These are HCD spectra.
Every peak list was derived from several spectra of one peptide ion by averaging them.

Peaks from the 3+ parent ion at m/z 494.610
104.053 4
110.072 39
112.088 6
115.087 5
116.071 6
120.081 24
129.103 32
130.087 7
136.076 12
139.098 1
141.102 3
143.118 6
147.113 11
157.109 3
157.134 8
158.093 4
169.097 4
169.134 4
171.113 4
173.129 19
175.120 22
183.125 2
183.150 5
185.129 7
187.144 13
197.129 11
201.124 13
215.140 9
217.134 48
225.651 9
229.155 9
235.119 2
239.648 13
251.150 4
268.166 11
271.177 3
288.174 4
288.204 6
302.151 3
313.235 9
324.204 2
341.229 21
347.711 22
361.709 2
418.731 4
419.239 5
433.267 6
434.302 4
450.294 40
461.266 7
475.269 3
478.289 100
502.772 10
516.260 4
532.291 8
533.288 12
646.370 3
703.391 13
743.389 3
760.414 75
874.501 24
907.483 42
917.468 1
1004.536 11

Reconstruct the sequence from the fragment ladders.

Precursor (3+) at m/z 494.610: neutral mass 1480.808 Da.

From the C-terminus, the y series, with water plus one proton (19.018) as its origin:
y1 175.120: +156.102 = R
y2 288.204: +113.084 = L/I
y3 419.239: +131.035 = M
y4 533.288: +114.049 = N
y5 646.370: +113.082 = L/I
y6 703.391: +57.021 = G
y7 760.414: +57.023 = G
y8 907.483: +147.069 = F
y9 1004.536: +97.053 = P
Final y -> MH+: 477.28 = an unassigned stretch

Reading the b ions from the N-terminus, with a proton (1.007) as the start:
b ion 341.229: +340.222 = an unassigned stretch
b ion 478.289: +137.060 = H

The steps fix <340.222>HPFGGLNMLR, where a mass stands for residues that they leave open. Leu and Ile weigh the same, so both are written L.

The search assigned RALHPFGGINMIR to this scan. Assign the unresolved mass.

340.222: RAL, 340.222 by calculation
Total: 1480.809 Da calculated, 1480.808 Da from the precursor.

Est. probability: 0.99
Matched peaks:
- y1, 175.120
- y2, 288.204
- y3, 419.239
- y4, 533.288
- y5, 646.370
- y6, 703.391
- y7, 760.414
- y8, 907.483
- y9, 1004.536
- y9^2, 502.772
- b3, 341.229
- b4, 478.289
- b4^2, 239.648
- b5^2, 288.174
- b6^2, 361.709
- b8^2, 418.731
- b9^2, 475.269
- b10^2, 532.291
- y1-H2O, 157.109
- y1-NH3, 158.093
- y2-NH3, 271.177
- y4-NH3, 516.260
- y7-NH3, 743.389
- b3-NH3, 324.204
- b4-NH3, 461.266
- a3, 313.235
- a4, 450.294
- GI-CO internal, 143.118
- AL-CO internal, 157.134
- GI internal, 171.113
- AL internal, 185.129
- HP internal, 235.119
- LH internal, 251.150
- PFG internal, 302.151
- M immonium, 104.053
- H immonium, 110.072
- R-NH3 immonium, 112.088
- F immonium, 120.081